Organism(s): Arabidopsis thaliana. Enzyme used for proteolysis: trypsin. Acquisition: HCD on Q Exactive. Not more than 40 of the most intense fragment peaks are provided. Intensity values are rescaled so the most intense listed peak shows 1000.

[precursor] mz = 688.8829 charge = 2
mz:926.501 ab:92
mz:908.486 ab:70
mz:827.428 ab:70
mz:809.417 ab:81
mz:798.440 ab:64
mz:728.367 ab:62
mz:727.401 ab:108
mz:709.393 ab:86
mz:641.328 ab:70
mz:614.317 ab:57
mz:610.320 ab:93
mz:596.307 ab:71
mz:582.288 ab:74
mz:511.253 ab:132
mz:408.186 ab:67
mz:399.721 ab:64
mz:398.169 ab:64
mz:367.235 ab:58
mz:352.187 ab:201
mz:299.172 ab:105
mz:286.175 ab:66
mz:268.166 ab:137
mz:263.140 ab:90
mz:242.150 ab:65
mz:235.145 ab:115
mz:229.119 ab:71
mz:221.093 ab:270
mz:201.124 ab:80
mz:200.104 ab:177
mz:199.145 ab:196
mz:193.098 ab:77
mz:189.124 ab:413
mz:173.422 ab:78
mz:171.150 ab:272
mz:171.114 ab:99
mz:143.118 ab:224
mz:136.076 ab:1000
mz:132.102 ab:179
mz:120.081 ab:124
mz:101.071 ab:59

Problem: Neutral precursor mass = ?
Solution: 1375.751 Da, calculated as (m/z − 1.00728) × 2.

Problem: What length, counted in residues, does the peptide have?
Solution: The peptide is 14 residues long.

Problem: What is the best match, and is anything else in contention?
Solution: VVSVGDGIAQVYGL (90%)

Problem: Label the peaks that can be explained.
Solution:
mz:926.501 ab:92 b10
mz:908.486 ab:70 b10-H2O
mz:827.428 ab:70 ?
mz:809.417 ab:81 ?
mz:798.440 ab:64 b9
mz:728.367 ab:62 ?
mz:727.401 ab:108 b8
mz:709.393 ab:86 b8-H2O
mz:641.328 ab:70 ?
mz:614.317 ab:57 b7
mz:610.320 ab:93 ?
mz:596.307 ab:71 b7-H2O
mz:582.288 ab:74 ?
mz:511.253 ab:132 ?
mz:408.186 ab:67 ?
mz:399.721 ab:64 ?
mz:398.169 ab:64 ?
mz:367.235 ab:58 b4-H2O
mz:352.187 ab:201 y3
mz:299.172 ab:105 internal AQV
mz:286.175 ab:66 b3
mz:268.166 ab:137 b3-H2O
mz:263.140 ab:90 internal VY
mz:242.150 ab:65 internal GIA
mz:235.145 ab:115 internal VY-CO
mz:229.119 ab:71 ?
mz:221.093 ab:270 internal YG
mz:201.124 ab:80 ?
mz:200.104 ab:177 internal AQ
mz:199.145 ab:196 b2
mz:193.098 ab:77 internal YG-CO
mz:189.124 ab:413 y2
mz:173.422 ab:78 ?
mz:171.150 ab:272 a2
mz:171.114 ab:99 y2-H2O
mz:143.118 ab:224 ?
mz:136.076 ab:1000 immonium Y
mz:132.102 ab:179 y1
mz:120.081 ab:124 ?
mz:101.071 ab:59 immonium Q

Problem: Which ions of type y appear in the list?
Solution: y1, y2 and y3.

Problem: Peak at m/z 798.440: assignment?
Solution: m/z 798.440: b9, the first 9 residues (VVSVGDGIA), charge 1+.

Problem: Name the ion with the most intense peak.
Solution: m/z 136.076, ion immonium Y, the immonium ion of tyrosine.